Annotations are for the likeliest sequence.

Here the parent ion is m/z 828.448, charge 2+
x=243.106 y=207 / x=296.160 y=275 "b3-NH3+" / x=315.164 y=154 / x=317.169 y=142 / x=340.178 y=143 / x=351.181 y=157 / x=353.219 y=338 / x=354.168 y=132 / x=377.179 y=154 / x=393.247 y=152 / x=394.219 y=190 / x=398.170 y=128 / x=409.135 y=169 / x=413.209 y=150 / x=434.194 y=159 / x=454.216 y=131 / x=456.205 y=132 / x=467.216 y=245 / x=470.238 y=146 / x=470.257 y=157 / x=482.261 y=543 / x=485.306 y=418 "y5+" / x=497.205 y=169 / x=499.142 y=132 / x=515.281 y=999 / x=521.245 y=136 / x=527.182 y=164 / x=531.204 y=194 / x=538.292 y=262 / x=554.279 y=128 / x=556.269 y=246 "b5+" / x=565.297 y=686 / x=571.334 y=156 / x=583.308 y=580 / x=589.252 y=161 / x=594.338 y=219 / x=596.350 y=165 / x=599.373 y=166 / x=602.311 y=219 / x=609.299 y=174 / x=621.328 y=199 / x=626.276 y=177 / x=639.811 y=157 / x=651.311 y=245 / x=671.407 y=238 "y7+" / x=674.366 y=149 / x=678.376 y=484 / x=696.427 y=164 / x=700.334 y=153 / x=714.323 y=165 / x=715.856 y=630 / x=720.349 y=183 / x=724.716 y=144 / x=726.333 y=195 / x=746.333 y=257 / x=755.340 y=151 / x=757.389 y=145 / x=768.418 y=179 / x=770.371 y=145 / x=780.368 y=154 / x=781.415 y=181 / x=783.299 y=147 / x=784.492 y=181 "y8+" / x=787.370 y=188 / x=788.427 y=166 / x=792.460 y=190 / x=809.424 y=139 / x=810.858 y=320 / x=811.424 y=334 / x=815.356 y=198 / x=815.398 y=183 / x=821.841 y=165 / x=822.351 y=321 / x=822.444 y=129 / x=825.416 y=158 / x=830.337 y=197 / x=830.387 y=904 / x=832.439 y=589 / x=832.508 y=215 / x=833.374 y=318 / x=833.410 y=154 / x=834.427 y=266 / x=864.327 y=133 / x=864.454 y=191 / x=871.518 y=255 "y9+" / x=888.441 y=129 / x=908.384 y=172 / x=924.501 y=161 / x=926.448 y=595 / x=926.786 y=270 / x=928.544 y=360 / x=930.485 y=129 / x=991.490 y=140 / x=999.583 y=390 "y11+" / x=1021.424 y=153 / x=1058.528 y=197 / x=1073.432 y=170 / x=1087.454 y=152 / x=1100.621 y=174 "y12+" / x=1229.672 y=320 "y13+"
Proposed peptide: ALQNETGASISVGAPLK
ID confidence: 90%
Modified residues: none | Elemental formula: C71H122N20O25 | Monoisotopic mass: 1654.8890 Da | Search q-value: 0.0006 | Order not fixed by the main ion series: A1-N4, G7-A8, S11-V12, G13-K17

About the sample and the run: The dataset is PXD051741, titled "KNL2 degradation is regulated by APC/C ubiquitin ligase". Source species: Arabidopsis thaliana. The sample: extract: IgG bead affinity purification, in-gel tryptic digest. The proteins had been digested by trypsin. Mass spectrometer used: maXis.